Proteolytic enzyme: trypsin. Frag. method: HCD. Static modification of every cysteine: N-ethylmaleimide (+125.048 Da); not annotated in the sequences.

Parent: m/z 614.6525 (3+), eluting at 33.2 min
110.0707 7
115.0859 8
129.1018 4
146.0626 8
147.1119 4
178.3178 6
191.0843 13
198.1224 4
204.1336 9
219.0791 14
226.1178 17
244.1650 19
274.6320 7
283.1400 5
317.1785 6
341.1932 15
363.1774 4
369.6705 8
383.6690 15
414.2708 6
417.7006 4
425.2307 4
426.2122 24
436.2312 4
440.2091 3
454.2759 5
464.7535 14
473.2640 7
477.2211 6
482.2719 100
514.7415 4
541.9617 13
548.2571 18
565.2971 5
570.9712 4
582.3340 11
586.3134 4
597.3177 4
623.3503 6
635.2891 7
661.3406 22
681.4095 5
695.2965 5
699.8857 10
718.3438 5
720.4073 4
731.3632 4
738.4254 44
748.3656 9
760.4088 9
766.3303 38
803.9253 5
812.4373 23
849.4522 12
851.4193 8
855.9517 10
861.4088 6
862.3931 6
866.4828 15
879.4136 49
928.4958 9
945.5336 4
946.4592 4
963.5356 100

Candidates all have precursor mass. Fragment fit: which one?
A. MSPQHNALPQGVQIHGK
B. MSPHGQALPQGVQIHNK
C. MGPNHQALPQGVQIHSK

A
b and y ions matched: 19 for A, 5 for B and 3 for C.

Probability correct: 99%
What each peak is: y1+ at 147.1119, y2+ at 204.1336, y3+ at 341.1932, y4+ at 454.2759, y5+ at 582.3340, y6+ at 681.4095, y7+ at 738.4254, y8+ at 866.4828, y9+ at 963.5356, y9++ at 482.2719, y13++ at 699.8857, y15++ at 812.4373, y15+++ at 541.9617, y16++ at 855.9517, y16+++ at 570.9712, b2+ at 219.0791, b6+ at 695.2965, b7+ at 766.3303, b7++ at 383.6690, b8+ at 879.4136, b8++ at 440.2091, y1-H2O+ at 129.1018, y8-NH3+ at 849.4522, y8-NH3++ at 425.2307, y15-NH3++ at 803.9253, b8-H2O+ at 861.4088, b8-NH3+ at 862.3931, a2+ at 191.0843, a8+ at 851.4193, int(PQ-CO) at 198.1224, int(PQ) at 226.1178, int(PQG) at 283.1400, int(PQH) at 363.1774, int(HNAL) at 436.2312, int(PQHN) at 477.2211, int(PQHNA) at 548.2571, int(PQGVQI) at 623.3503, int(PQHNAL) at 661.3406, imm(H) at 110.0707